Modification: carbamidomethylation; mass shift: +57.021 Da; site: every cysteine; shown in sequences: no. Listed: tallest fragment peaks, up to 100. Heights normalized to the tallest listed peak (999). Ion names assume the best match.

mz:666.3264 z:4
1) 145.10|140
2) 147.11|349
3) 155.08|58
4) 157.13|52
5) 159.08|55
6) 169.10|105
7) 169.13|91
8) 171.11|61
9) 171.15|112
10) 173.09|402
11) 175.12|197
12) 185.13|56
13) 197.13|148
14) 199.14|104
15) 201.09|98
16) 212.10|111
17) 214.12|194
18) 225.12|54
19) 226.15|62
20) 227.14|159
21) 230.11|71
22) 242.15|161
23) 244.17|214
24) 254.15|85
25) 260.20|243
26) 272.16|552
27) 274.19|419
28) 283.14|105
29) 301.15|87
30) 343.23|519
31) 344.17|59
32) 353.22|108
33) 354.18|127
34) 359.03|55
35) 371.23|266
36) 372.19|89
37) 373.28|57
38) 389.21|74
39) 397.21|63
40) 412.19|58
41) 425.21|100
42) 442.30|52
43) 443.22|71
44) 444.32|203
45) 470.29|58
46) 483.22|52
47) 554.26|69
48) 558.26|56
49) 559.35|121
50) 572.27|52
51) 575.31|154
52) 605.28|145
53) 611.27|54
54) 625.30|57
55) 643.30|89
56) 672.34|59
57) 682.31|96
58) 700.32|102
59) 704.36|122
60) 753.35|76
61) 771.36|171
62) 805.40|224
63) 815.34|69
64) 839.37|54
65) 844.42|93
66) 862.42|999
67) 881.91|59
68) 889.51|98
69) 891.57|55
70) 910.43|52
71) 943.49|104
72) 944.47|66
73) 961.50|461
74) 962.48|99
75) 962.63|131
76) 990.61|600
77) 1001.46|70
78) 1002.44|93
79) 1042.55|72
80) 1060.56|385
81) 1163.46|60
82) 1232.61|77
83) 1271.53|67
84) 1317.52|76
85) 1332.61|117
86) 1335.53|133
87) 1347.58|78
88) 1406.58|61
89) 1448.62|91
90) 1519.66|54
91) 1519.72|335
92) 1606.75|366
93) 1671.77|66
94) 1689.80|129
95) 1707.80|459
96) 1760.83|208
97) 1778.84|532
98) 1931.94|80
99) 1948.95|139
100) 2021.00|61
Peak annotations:
1778.84 y17
1707.80 y16
1606.75 y15
147.11 y1
1519.72 y14
260.20 y2
1760.83 y17-H2O
444.32 y4
214.12 b3
771.36 b10
242.15 int AGI
1948.95 y19
1689.80 y16-H2O
354.18 b5-H2O
559.35 y5
212.10 int AAS-H2O
425.21 b6-H2O
372.19 b5
643.30 b8
301.15 int AAAS
1232.61 y11
753.35 b10-H2O
230.11 int AAS
443.22 b6
625.30 b8-H2O
373.28 y3
Candidate: AAAASAAEAGIATSGTEGERDTDDALLK, probability 98%
Mods: none
Molecular formula: C108H180N32O46
Precursor error: +1.3 ppm
Share of listed intensity explained: 31%
Bond coverage: 16 of 27

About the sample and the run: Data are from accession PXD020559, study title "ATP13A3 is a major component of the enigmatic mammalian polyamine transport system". Organism(s): Cricetulus griseus. The sample: strain: CHO cells; material: cells; extract: membrane fraction. The enzyme used for digestion was trypsin. Measured on Q Exactive HF. Note that fragments of known charge are reported as if singly charged.